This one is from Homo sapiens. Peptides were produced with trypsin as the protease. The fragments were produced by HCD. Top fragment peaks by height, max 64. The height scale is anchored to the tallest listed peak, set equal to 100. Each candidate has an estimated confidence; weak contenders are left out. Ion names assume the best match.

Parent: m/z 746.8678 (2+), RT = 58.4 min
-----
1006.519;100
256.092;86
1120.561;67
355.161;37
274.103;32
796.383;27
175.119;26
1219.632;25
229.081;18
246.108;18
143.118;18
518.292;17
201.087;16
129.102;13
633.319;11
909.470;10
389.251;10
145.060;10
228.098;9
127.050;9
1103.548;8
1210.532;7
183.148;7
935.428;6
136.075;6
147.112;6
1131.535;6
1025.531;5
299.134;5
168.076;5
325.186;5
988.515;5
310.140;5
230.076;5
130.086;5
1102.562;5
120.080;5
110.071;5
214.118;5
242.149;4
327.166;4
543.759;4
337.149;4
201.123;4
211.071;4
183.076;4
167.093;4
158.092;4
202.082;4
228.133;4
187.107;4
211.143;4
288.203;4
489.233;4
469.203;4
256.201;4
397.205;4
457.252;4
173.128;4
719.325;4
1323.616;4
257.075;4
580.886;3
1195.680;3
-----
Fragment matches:
y1 +R: 175.119
y2 +L: 288.203
y3 +T: 389.251
y4 +E: 518.292
y5 +D: 633.319
y6 +Y: 796.383
y7 +L: 909.470
y8 +P: 1006.519
y9 +N: 1120.561
y1-17: 158.092
y8-18: 988.515
b3-18: 355.161
b4-18: 469.203
internal-PL-28: 183.148
internal-PL: 211.143
internal-IN: 228.133
internal-INP: 325.186
internal-PLYD: 489.233
internal-PLYDET: 719.325
immonium Y: 136.075
Best candidate: (carb)-DTINPLYDETLR
Match probability: 99%
Monoisotopic mass: 1491.7205 Da
Explained intensity: 47%
Backbone bonds with an ion: 9 of 11
Source protein: Synaptotagmin-like protein 4 (SYTL4, Q96C24)
Location: 418-429
Organism: Homo sapiens
Measured neutral mass: 1491.721 Da